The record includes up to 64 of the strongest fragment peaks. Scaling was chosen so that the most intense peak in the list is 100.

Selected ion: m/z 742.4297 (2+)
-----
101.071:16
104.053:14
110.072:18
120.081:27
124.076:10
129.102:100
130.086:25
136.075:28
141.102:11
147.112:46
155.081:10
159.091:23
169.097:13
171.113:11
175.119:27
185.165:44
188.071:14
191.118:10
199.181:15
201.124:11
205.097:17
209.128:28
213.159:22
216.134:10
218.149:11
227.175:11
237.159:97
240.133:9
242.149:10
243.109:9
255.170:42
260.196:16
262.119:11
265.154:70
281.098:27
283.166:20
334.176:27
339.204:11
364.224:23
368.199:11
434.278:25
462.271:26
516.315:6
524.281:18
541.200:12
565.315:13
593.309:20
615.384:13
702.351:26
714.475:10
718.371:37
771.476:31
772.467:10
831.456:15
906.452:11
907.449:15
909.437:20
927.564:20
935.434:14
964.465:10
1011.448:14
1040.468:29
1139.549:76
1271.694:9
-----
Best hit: LVSEQGVGVVAAGVAK (very likely)
Modifications: none
Precursor mass error: +2.9 ppm
Intensity explained: 25%
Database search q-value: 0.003
Precursor neutral mass: 1482.845 Da
Ion assignments: 147.112 -> y(1) | 218.149 -> y(2) | 516.315 -> y(6) | 615.384 -> y(7) | 771.476 -> y(9) | 927.564 -> y(11) | 1271.694 -> y(14) | 213.159 -> b(2) | 129.102 -> y(1)-H2O | 130.086 -> y(1)-NH3 | 201.124 -> y(2)-NH3 | 185.165 -> a(2) | 101.071 -> immonium Q

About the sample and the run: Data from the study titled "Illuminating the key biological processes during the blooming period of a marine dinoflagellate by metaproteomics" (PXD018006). Organism of origin: Prorocentrum donghaiense. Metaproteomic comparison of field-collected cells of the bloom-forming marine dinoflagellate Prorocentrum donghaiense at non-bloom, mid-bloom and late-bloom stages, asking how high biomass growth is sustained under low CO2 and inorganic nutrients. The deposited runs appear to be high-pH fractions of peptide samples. Sample conditions: material: cells (field phytoplankton); setting: coastal sea, dinoflagellate bloom area; extract: tryptic peptides, high-pH reversed-phase fraction. Digestion enzyme: trypsin. Peptides were fragmented with HCD and the spectra were recorded on Q Exactive HF.